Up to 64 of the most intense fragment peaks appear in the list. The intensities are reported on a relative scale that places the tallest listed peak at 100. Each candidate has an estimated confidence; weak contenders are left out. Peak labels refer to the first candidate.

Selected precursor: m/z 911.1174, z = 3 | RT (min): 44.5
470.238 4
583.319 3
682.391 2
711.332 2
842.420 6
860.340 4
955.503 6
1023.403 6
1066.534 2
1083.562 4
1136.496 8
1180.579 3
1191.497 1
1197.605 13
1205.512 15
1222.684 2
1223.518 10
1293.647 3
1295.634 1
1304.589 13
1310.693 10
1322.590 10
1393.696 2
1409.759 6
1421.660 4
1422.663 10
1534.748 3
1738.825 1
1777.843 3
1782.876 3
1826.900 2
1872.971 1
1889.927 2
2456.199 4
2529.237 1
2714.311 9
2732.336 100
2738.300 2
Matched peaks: y(3) at 470.238, y(4) at 583.319, y(5) at 682.391, b(12)^2 at 711.332, y(6) at 842.420, b(7) at 860.340, y(7) at 955.503, b(8) at 1023.403, y(8)-17 at 1066.534, y(8) at 1083.562, b(9) at 1136.496, y(9)-17 at 1180.579, y(9) at 1197.605, b(10)-18 at 1205.512, b(10) at 1223.518, b(11)-18 at 1304.589, y(10) at 1310.693, b(11) at 1322.590, y(11) at 1409.759, b(12) at 1421.660, b(13) at 1534.748, b(16) at 1889.927, b(20) at 2456.199
Proposed peptide: RMPC(cam)AEDYLSVVLNQLC(cam)VLH(cam)EK (prob. 60%) or RMPC(cam)AEDYLSVVLNQLC(cam)VLHE(cam)K (prob. 25%)
The doubt is over which residue is modified.
Protein: Albumin (ALB, P02768)
Location: 469-490
Neutral mass: 2730.330 Da

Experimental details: Species sampled: Homo sapiens. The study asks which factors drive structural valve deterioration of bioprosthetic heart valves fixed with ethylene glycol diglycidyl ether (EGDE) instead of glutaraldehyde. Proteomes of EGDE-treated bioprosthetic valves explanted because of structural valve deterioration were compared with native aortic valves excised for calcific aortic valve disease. Proteolysis: trypsin. MS/MS acquired on maXis.